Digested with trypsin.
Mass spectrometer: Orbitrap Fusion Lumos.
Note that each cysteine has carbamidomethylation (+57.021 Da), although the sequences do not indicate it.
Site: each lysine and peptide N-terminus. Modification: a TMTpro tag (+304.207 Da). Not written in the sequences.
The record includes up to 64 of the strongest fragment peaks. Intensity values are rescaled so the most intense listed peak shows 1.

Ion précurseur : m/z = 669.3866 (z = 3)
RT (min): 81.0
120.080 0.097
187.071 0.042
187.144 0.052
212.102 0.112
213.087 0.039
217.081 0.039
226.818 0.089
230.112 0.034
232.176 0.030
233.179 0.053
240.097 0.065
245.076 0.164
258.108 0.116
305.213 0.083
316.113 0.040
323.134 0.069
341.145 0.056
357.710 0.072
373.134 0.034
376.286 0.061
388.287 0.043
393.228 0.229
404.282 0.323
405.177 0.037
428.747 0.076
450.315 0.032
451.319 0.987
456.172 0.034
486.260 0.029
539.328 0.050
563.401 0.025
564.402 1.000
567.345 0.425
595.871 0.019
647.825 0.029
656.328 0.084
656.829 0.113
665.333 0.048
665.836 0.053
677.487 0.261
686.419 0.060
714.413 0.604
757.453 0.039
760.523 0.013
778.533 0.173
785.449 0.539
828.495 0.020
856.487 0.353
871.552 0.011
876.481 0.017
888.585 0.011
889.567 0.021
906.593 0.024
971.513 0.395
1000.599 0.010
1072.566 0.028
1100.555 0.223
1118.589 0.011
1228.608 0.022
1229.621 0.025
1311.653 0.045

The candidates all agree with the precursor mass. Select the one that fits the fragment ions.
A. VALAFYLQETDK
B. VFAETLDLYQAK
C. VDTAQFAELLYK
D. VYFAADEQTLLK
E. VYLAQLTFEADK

Answer: D
The matched b and y ions number 2 for A, 2 for B, 2 for C, 13 for D and 3 for E.

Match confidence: 99%
Assigned peaks:
imm. F: 120.080
internal AD: 187.071
internal QT-H2O: 212.102
internal DE-CO: 217.081
internal QT: 230.112
internal EQ-H2O: 240.097
internal DE: 245.076
internal EQ: 258.108
intact tag: 305.213
internal ADE: 316.113
internal DEQ: 373.134
a1+: 376.286
b1+: 404.282
internal FAAD: 405.177
y1+: 451.319
y2+: 564.402
b2+: 567.345
y3+: 677.487
a3+: 686.419
b3+: 714.413
a4+: 757.453
y4-H2O+: 760.523
y4+: 778.533
b4+: 785.449
a5+: 828.495
b5+: 856.487
y5-H2O+: 888.585
y5-NH3+: 889.567
y5+: 906.593
b6+: 971.513
a7+: 1072.566
b7+: 1100.555
b8+: 1228.608
b8+ 13C: 1229.621
b9-H2O+: 1311.653